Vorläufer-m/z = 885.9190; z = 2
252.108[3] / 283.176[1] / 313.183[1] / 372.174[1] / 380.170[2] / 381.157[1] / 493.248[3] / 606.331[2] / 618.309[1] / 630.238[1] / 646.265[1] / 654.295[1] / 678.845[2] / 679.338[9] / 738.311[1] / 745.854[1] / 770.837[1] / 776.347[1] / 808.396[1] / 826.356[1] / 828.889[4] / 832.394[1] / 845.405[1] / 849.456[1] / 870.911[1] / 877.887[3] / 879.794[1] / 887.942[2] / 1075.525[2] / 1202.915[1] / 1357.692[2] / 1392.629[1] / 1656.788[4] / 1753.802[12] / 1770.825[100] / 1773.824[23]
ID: NHQGGNQGEGSVLGGFGR
Estimated confidence: probable
Competing matches: none found
Chemical formula: C72H111N27O26
Monoisotopic mass: 1769.8194 Da
Bond coverage: 7 of 17
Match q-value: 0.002
From protein: AIM24 family protein (CCNA_01172, A0A0H3C5S8)
Species: Caulobacter vibrioides
Observed mass: 1769.823 Da
Peptide ends: one end was not made by the enzyme
Ion assignments:
ion	m/z
y5	493.248
y6	606.331
y9	849.456
y17	1656.788
y17++	828.889
b2	252.108
b3	380.170
b15	1392.629
precursor	1770.825

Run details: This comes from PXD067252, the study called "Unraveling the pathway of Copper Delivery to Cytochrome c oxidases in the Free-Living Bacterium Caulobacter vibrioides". The material is from Caulobacter vibrioides NA1000. Digest: trypsin. The mass spectrometer used for acquisition was timsTOF Pro.